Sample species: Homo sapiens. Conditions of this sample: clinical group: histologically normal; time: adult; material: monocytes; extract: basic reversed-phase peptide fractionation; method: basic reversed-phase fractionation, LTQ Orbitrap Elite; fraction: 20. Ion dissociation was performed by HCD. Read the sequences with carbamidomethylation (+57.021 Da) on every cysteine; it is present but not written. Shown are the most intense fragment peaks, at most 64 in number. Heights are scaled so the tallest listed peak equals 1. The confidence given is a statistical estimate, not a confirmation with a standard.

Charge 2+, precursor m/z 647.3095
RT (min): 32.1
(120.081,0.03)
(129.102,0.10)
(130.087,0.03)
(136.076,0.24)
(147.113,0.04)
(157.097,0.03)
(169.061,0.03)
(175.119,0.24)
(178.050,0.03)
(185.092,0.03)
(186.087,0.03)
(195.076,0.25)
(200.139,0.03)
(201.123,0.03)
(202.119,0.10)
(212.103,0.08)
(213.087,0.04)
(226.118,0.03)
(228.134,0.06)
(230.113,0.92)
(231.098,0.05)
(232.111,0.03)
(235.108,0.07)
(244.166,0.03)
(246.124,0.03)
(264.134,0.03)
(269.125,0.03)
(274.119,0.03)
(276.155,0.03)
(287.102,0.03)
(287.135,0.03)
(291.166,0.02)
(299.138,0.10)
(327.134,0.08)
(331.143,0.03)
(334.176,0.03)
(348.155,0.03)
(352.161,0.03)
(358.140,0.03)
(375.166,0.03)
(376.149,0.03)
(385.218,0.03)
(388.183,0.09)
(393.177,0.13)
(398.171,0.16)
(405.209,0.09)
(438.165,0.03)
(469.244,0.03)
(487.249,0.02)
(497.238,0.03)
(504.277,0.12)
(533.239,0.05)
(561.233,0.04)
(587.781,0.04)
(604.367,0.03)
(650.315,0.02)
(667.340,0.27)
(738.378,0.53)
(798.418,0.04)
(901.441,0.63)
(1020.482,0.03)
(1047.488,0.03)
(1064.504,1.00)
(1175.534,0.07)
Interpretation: TQYYAYVTER
Posterior probability: 0.99
Alternative assignments: nothing close
PTMs: none; Theoretical neutral mass: 1292.6037 Da; From protein: Probable ATP-dependent RNA helicase DDX6 (DDX6, P26196); Protein positions: 310-319; Stretches of unproven order: T1-Q2, T8-E9
Peak annotations: [(175.12, "y1"), (405.21, "y3"), (504.28, "y4"), (667.34, "y5"), (334.18, "y5(2+)"), (738.38, "y6"), (901.44, "y7"), (1064.50, "y8"), (230.11, "b2"), (393.18, "b3"), (287.14, "y2-NH3"), (388.18, "y3-NH3"), (487.25, "y4-NH3"), (650.32, "y5-NH3"), (1175.53, "y9-NH3"), (587.78, "y9-H2O(2+)"), (212.10, "b2-H2O"), (213.09, "b2-NH3"), (375.17, "b3-H2O"), (376.15, "b3-NH3"), (202.12, "a2"), (201.12, "internal-VT"), (231.10, "internal-TE"), (235.11, "internal-YA"), (299.14, "internal-YY-CO"), (327.13, "internal-YY"), (398.17, "internal-YYA"), (497.24, "internal-YAYV"), (561.23, "internal-YYAY"), (136.08, "immonium Y")]